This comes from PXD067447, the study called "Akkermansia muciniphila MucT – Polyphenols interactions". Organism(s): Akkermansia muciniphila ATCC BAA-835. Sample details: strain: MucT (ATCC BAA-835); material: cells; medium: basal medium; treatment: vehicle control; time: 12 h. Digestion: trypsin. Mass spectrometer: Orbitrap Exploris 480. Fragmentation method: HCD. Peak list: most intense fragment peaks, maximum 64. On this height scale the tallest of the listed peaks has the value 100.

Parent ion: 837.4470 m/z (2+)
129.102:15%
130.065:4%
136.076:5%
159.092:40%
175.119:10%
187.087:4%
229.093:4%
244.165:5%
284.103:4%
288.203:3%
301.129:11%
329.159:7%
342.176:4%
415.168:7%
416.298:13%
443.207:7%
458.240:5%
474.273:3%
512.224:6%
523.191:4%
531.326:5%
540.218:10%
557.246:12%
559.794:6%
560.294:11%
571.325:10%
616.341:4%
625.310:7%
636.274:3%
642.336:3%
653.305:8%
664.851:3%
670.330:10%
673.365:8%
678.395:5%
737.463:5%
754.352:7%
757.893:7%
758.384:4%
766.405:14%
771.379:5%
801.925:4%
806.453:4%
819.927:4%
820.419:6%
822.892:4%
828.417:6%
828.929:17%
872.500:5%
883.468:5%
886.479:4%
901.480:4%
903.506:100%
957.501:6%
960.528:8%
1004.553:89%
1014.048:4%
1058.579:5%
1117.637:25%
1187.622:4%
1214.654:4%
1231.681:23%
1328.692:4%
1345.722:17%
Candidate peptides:
- AAWNNITPQFDKLR 99%
Modified residues: none
Calculated mass: 1672.8685 Da
Bond coverage: 13 of 13
From protein: Protein translocase subunit SecA (secA, B2UPV6)
Residues: 112-125
Species: Akkermansia muciniphila
Ion assignments:
129.102:15% "?"
130.065:4% "?"
136.076:5% "?"
159.092:40% "imm(W)"
175.119:10% "y1"
187.087:4% "?"
229.093:4% "internal NN"
244.165:5% "?"
284.103:4% "?"
288.203:3% "y2"
301.129:11% "internal WN"
329.159:7% "b3"
342.176:4% "internal NNI"
415.168:7% "?"
416.298:13% "y3"
443.207:7% "b4"
458.240:5% "?"
474.273:3% "?"
512.224:6% "?"
523.191:4% "?"
531.326:5% "y4"
540.218:10% "b5-17"
557.246:12% "b5"
559.794:6% "?"
560.294:11% "?"
571.325:10% "?"
616.341:4% "y10^2"
625.310:7% "?"
636.274:3% "?"
642.336:3% "a6"
653.305:8% "b6-17"
664.851:3% "y11-17^2"
670.330:10% "b6"
673.365:8% "y11^2"
678.395:5% "y5"
737.463:5% "?"
754.352:7% "b7-17"
757.893:7% "y12-17^2"
758.384:4% "?"
766.405:14% "y12^2"
771.379:5% "b7"
801.925:4% "y13^2"
806.453:4% "y6"
819.927:4% "?"
820.419:6% "?"
822.892:4% "?"
828.417:6% "?"
828.929:17% "p-17^2"
872.500:5% "?"
883.468:5% "?"
886.479:4% "y7-17"
901.480:4% "?"
903.506:100% "y7"
957.501:6% "?"
960.528:8% "?"
1004.553:89% "y8"
1014.048:4% "?"
1058.579:5% "?"
1117.637:25% "y9"
1187.622:4% "?"
1214.654:4% "y10-17"
1231.681:23% "y10"
1328.692:4% "y11-17"
1345.722:17% "y11"